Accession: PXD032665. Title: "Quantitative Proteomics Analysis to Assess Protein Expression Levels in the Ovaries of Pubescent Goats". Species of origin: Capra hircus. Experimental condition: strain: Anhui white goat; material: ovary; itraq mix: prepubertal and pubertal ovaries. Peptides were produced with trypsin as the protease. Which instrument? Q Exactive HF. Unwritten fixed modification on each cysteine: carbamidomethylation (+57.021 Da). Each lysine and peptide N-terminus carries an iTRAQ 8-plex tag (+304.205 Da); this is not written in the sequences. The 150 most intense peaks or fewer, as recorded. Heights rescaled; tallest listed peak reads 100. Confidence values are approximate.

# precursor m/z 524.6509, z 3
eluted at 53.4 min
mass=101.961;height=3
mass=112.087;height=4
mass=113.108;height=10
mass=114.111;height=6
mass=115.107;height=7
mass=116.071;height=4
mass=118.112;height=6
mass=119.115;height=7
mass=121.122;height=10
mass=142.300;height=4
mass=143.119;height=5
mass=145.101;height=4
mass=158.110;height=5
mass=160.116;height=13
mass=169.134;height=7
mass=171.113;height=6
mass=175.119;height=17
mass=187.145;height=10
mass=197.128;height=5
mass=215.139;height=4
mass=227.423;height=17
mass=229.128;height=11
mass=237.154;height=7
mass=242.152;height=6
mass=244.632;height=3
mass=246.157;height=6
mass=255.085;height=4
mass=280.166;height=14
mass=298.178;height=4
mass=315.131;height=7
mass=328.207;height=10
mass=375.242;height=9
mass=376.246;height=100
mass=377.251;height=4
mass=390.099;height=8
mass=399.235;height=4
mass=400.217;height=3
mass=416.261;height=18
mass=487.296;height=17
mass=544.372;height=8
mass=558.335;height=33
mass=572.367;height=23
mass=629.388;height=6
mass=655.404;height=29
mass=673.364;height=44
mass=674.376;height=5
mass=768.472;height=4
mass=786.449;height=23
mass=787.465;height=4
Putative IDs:
#1 APVTLLDAAGLAR [99%]
Chemical formula: C63[13C]7H122N19[15N]O20; Calculated mass: 1570.9349 Da; Error: -2.6 ppm; Matched intensity: 80%; Cleavages seen: 9 of 12; Measured neutral mass: 1570.931 Da; Order not shown by the fragments: P2-V3, T4-L5, G10-L11
Annotated peaks:
- 376.246: b1
- 673.364: y7
- 558.335: y6
- 655.404: b4-H2O
- 786.449: y8
- 572.367: b3
- 416.261: y4
- 175.119: y1
- 487.296: y5
- 280.166: int PVT-H2O
- 229.128: y2-NH3
- 113.108: reporter
- 187.145: int TL-CO
- 121.122: reporter
- 544.372: a3
- 115.107: reporter
- 119.115: reporter
- 315.131: int DAAG
- 169.134: int PV-CO
- 118.112: reporter
- 246.157: y2
- 171.113: int GL
- 242.152: int AGL
- 114.111: reporter
- 143.119: int GL-CO
- 197.128: int PV
- 215.139: int TL
- 112.087: immonium R-NH3
- 298.178: int PVT
- 399.235: y4-NH3
- 377.251: b1 M+1